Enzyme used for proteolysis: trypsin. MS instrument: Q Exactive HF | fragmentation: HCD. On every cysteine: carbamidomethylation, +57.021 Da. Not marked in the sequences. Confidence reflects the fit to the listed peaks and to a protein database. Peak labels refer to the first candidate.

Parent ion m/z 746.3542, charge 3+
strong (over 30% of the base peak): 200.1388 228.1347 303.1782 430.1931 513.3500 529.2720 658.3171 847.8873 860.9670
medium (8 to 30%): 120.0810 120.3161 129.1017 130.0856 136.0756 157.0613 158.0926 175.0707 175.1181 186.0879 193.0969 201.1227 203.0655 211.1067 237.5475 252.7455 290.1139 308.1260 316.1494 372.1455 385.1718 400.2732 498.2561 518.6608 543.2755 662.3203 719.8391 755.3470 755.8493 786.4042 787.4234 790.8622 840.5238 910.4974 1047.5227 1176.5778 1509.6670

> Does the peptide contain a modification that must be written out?
Negative.

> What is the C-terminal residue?
Residue: arginine (R).

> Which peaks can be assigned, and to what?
[(529.27, "y4"), (228.13, "internal-LN"), (658.32, "y5"), (847.89, "y14(2+)"), (303.18, "y2"), (430.19, "b4"), (200.14, "internal-LN-CO"), (786.40, "y6"), (790.86, "y13(2+)"), (203.07, "b2"), (175.12, "y1"), (662.32, "y10(2+)"), (755.85, "y12(2+) isotope"), (1047.52, "y8"), (186.09, "internal-NA"), (719.84, "y11(2+)"), (120.08, "imm F"), (755.35, "y12(2+)"), (1176.58, "y9"), (543.28, "b5"), (316.15, "b3"), (158.09, "y1-NH3"), (1509.67, "y12"), (175.07, "a2")]

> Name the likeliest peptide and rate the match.
SDLNINAADFENFKEPEQR [very strong]